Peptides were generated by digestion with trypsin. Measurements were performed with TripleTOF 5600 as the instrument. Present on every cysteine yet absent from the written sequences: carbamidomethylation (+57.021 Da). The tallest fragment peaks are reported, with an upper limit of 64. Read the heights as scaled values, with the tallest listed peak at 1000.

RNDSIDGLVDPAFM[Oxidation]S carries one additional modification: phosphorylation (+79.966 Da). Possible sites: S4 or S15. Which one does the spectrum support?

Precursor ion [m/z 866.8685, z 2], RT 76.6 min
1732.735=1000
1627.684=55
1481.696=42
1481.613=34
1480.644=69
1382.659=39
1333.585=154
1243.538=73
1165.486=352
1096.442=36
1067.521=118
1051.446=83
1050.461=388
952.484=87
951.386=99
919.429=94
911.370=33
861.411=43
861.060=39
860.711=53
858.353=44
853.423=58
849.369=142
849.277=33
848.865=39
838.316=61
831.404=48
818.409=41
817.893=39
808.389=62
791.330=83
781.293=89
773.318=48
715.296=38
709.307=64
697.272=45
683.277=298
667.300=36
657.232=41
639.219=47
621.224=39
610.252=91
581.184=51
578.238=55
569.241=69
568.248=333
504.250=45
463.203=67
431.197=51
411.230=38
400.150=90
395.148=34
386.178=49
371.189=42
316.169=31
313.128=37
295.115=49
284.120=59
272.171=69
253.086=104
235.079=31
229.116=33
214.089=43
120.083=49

The fragment evidence, y5 at 568.248, b9 at 1050.461 and b10 at 1165.486, agrees with S4 but not with S15. The modification lies on S4, hence RNDS[Phospho]IDGLVDPAFM[Oxidation]S.

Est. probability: 0.99
Annotation:
| m/z | ion |
|---|---|
| 253.086 | y2 |
| 400.150 | y3 |
| 568.248 | y5 |
| 683.277 | y6 |
| 386.178 | b3 |
| 781.293 | b6 |
| 838.316 | b7 |
| 951.386 | b8 |
| 1050.461 | b9 |
| 1165.486 | b10 |
| 1333.585 | b12 |
| 667.300 | b12++ |
| 1480.644 | b13 |
| 1627.684 | b14 |
| 235.079 | y2-H2O |
| 504.250 | y5-CH4SO |
| 853.423 | b8-H3PO4 |
| 952.484 | b9-H3PO4 |
| 1067.521 | b10-H3PO4 |
| 1382.659 | b13-H3PO4 |
| 817.893 | precursor-H3PO4++ |
| 858.353 | precursor-NH3++ |
| 1732.735 | precursor |
| 316.169 | internal PAF |
| 431.197 | internal DPAF |
| 463.203 | internal PAFM[Oxidation] |
| 120.083 | immonium F |